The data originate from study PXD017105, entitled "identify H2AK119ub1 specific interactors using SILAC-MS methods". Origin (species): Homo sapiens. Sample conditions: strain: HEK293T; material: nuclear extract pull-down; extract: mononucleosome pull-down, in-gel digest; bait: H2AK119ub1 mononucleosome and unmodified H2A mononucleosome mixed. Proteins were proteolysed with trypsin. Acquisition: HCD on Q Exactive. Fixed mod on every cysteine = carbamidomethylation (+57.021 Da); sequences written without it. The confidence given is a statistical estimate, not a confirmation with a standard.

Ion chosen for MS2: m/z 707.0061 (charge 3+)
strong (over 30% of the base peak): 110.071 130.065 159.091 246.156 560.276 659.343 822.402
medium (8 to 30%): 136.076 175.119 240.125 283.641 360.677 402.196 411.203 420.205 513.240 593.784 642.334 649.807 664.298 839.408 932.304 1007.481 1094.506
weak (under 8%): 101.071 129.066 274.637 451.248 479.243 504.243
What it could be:
#1 RNAHSATTWSGQYVGGAEAR | very high, 99%
Formula: C89H135N31O30
Theoretical neutral mass: 2117.9991 Da
Cleavages seen: 10 of 19
Species: Streptomyces avidinii
Observed mass: 2117.996 Da
What each peak is: immonium Q = 101.071, immonium H = 110.071, int GA = 129.066, immonium Y = 136.076, immonium W = 159.091, y1 = 175.119, b4^2 = 240.125, y2 = 246.156, b5-H2O^2 = 274.637, b5^2 = 283.641, b7-H2O^2 = 360.677, b8-H2O^2 = 411.203, b8^2 = 420.205, a4 = 451.248, b4 = 479.243, y10^2 = 504.243, b9^2 = 513.240, y6 = 560.276, y7 = 659.343, y8 = 822.402, b8 = 839.408, y10 = 1007.481, y11 = 1094.506